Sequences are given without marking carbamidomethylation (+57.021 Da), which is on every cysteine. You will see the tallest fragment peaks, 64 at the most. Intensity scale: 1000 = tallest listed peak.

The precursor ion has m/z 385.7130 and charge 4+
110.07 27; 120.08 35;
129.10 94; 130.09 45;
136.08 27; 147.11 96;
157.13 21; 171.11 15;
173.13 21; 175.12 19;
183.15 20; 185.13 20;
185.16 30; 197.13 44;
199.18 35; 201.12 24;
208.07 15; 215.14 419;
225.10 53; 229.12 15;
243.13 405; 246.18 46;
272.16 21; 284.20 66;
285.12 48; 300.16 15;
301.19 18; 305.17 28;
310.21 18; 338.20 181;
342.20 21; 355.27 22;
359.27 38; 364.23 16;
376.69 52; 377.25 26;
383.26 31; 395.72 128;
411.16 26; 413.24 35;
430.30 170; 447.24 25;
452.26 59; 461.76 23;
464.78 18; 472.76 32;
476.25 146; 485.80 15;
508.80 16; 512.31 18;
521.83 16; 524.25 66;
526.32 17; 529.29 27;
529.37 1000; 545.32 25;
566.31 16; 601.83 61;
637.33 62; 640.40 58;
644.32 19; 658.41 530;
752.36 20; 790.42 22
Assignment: LSHADLLDARLGMK, probability 99%
Mods: none | Share of listed intensity explained: 25% | Bonds covered: 9 of 13 | Observed mass: 1538.823 Da | Residues whose order the peaks leave open: A9-M13
Identified fragments: 110.07: imm H, 129.10: y1-H2O, 130.09: y1-NH3, 147.11: y1, 173.13: a2, 201.12: b2, 300.16: internal ADL, 338.20: y6++, 342.20: internal DLL, 395.72: y7++, 411.16: internal SHAD, 413.24: internal ADLL, 447.24: y12+++, 452.26: y8++, 476.25: y13+++, 508.80: y9++, 524.25: b5, 566.31: y10++, 601.83: y11++, 637.33: b6, 790.42: y7

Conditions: The sample: run type: standard. The method of fragmentation was HCD. Origin: chemical peptide synthesis.